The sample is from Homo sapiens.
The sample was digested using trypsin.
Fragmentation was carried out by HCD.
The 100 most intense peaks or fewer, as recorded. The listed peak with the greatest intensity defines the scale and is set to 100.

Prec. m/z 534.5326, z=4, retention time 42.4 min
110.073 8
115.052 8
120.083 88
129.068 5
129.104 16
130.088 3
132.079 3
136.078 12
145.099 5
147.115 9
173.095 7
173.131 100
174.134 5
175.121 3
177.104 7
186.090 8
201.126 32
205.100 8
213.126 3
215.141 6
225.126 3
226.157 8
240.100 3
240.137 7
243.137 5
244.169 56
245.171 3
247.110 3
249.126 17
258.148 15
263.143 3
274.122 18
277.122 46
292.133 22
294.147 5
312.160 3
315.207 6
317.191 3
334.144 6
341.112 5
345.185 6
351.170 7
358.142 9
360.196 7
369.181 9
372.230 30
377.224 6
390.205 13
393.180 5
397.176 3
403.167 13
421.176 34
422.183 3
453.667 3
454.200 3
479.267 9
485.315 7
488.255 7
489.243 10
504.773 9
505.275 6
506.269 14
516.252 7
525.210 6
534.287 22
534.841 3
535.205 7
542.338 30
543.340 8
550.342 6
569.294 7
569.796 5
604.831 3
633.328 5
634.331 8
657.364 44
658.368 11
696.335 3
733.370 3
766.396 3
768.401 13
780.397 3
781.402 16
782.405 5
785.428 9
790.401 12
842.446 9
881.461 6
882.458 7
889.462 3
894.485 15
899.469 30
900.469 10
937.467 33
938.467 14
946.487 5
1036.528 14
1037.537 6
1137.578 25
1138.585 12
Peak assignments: 173.131 = a2, 120.083 = F immonium, 244.169 = y2, 657.364 = y7, 937.467 = b21-H2O++, 201.126 = b2, 372.230 = y4, 542.338 = y6, 899.469 = y10, 1137.578 = b12, 129.104 = y1-H2O, 768.401 = y8-NH3, 1138.585 = b12 13C, 658.368 = y7 13C, 900.469 = y10 13C, 358.142 = GGQD internal, 479.267 = PPLGGG internal, 785.428 = y8, 147.115 = y1, 842.446 = y9, 226.157 = y2-H2O, 115.052 = GG internal, 543.340 = y6 13C, 186.090 = GQ internal, 110.073 = H immonium, 569.294 = b12++, 882.458 = b19++, 485.315 = y5, 881.461 = y10-H2O, 315.207 = y3, 946.487 = b21++, 174.134 = a2 13C, 569.796 = b12++ 13C, 129.068 = GA internal, 245.171 = y2 13C, 130.088 = y1-NH3
Proposed peptide: SLFSSHPPLGGGVGGQDGLGAPK
Estimated confidence: confident
Competing matches: none
PTMs: none
Chemical formula: C94H147N27O30
Precursor error: +9.6 ppm
Matched intensity: 55%
Bonds covered: 12 of 22
From protein: Kelch-like protein 14 (KLHL14, Q9P2G3)
Location: 60-82
Organism: Homo sapiens
Measured neutral mass: 2134.101 Da